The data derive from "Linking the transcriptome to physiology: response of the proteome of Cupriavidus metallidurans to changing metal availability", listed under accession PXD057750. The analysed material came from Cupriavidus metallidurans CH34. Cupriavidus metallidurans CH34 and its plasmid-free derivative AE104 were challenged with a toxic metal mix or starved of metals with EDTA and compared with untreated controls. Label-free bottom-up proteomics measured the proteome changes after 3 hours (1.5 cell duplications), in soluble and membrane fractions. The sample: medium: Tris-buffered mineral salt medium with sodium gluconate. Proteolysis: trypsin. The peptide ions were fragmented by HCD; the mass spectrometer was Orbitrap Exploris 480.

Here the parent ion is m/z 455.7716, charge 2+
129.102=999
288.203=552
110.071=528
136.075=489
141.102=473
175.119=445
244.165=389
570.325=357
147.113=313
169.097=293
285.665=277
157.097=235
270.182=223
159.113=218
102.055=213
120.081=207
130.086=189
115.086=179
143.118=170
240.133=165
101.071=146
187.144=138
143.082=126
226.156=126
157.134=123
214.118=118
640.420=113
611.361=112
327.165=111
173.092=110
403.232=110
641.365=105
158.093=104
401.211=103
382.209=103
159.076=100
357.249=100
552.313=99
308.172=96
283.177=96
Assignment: GVLAPAGTPK
Match probability: 0.99
Modified residues: none | Calculated monoisotopic mass: 909.5284 Da | Error: +0.3 ppm | Intensity explained: 39% | Organism: Cupriavidus metallidurans | Neutral mass: 909.529 Da
Fragment assignments: 129.102 is a2, 130.086 is y1-NH3, 147.113 is y1, 157.097 is b2, 226.156 is y2-H2O, 240.133 is internal APA, 244.165 is y2, 270.182 is b3, 285.665 is y6 2+, 327.165 is internal PAGT, 552.313 is y6-H2O, 570.325 is y6, 641.365 is y7